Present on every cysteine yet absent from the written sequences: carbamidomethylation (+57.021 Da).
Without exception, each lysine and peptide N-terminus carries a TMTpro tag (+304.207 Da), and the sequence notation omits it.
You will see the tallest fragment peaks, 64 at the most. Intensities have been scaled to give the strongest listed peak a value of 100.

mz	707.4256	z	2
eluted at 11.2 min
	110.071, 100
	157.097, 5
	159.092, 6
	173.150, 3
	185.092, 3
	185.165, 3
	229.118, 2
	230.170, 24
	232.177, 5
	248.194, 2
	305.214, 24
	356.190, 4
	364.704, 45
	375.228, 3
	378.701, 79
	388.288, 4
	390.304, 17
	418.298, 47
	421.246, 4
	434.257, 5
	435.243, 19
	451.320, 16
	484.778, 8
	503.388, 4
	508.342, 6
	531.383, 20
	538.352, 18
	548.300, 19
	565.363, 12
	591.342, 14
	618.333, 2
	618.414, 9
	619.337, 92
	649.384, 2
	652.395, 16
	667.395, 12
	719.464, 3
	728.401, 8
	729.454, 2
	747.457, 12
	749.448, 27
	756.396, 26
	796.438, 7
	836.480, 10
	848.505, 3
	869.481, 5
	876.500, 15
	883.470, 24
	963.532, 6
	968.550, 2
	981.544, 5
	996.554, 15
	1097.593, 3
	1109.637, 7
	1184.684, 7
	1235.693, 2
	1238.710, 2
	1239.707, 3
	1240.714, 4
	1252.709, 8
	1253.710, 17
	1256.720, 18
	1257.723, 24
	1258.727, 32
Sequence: LISEESK
Reliability: 0.55
Other contenders: LLSEESK (0.40)
I/L variants: identical fragment masses.
Observed mass: 1412.837 Da
Fragment ions for the leading candidate: [(451.320, "y1"), (538.352, "y2"), (667.395, "y3"), (796.438, "y4"), (883.470, "y5"), (996.554, "y6"), (418.298, "b1"), (531.383, "b2"), (618.414, "b3"), (747.457, "b4"), (876.500, "b5"), (963.532, "b6"), (649.384, "y3-H2O"), (729.454, "b4-H2O"), (390.304, "a1"), (503.388, "a2"), (719.464, "a4"), (848.505, "a5"), (305.214, "whole tag")]

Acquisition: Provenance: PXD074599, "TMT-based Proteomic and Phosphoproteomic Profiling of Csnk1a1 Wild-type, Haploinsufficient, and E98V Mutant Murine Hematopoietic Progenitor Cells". Species: Mus musculus. Proteolytic enzyme: trypsin. Mass spectrometer: Orbitrap Exploris 480. Fragmentation method: HCD.